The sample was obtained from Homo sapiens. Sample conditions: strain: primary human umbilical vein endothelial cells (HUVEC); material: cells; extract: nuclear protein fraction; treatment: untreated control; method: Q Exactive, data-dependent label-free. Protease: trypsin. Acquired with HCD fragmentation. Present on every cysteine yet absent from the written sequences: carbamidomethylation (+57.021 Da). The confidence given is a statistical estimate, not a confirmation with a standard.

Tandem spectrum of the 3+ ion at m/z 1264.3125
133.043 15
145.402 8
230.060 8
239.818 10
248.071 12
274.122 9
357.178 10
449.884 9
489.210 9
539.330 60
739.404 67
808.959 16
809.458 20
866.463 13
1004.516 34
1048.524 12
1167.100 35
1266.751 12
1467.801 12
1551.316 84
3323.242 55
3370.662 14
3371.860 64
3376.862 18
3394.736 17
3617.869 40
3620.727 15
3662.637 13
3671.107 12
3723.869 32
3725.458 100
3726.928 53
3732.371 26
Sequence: CSSSLGVPLTEVVEPLDFEDVLLSRPPDAEPGPLR (prob. 0.60) / anything else (prob. 0.40)
Precursor neutral mass: 3789.916 Da
Assignments:
133.043 15 a1
145.402 8 ?
230.060 8 b2-18
239.818 10 ?
248.071 12 b2
274.122 9 ?
357.178 10 ?
449.884 9 ?
489.210 9 ?
539.330 60 y5
739.404 67 y7
808.959 16 y15^2
809.458 20 y15^2+i
866.463 13 y16^2
1004.516 34 y18^2
1048.524 12 y10
1167.100 35 y21^2
1266.751 12 ?
1467.801 12 ?
1551.316 84 ?
3323.242 55 ?
3370.662 14 ?
3371.860 64 ?
3376.862 18 ?
3394.736 17 ?
3617.869 40 ?
3620.727 15 ?
3662.637 13 ?
3671.107 12 ?
3723.869 32 ?
3725.458 100 ?
3726.928 53 ?
3732.371 26 ?